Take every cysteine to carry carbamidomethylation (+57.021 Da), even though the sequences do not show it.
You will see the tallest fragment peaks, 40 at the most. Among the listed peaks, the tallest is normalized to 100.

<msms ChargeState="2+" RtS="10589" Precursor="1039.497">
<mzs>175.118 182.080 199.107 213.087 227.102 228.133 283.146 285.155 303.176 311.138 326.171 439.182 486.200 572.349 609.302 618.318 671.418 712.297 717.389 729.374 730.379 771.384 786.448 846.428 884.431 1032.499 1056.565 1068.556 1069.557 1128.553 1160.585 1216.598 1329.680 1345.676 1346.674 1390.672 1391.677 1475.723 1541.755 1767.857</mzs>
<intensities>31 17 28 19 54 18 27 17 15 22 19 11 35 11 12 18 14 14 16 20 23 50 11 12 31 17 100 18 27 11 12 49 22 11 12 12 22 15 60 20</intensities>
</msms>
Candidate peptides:
* YFPEPDLCPIEVSVEQR - 0.99
Modified residues: only the fixed ones; Share of listed intensity explained: 69%; Cleavages seen: 10 of 16; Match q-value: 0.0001; Measured neutral mass: 2076.979 Da; Stretches of unproven order: Y1-F2, P3-E4, P5-D6, P9-I10, S13-E15
Labelled peaks: y(1) (175.118); PE-CO internal (199.107); PD internal (213.087); PE internal (227.102); a(2) (283.146); y(2) (303.176); b(2) (311.138); PDL internal (326.171); PEPD internal (439.182); PDLC internal (486.200); y(5) (618.318); PEPDLC internal (712.297); y(6) (717.389); y(13)²⁺ (771.384); y(7) (846.428); y(15)²⁺ (884.431); y(9) (1056.565); y(10) (1216.598); y(11) (1329.680); y(13) (1541.755); y(15) (1767.857)

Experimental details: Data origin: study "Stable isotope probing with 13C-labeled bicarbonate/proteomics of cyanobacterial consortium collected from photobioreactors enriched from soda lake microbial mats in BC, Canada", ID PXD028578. Recorded for this sample: organism: cyanobacterial consortium (Candidatus Phormidium alkaliphilum with heterotrophic bacteria); material: cell pellet; treatment: 13C-bicarbonate (2% 13C); setting: stirred photobioreactor, 16:8 h light:dark. Enzyme used for proteolysis: trypsin. Acquisition details: instrument Q Exactive, fragmentation HCD.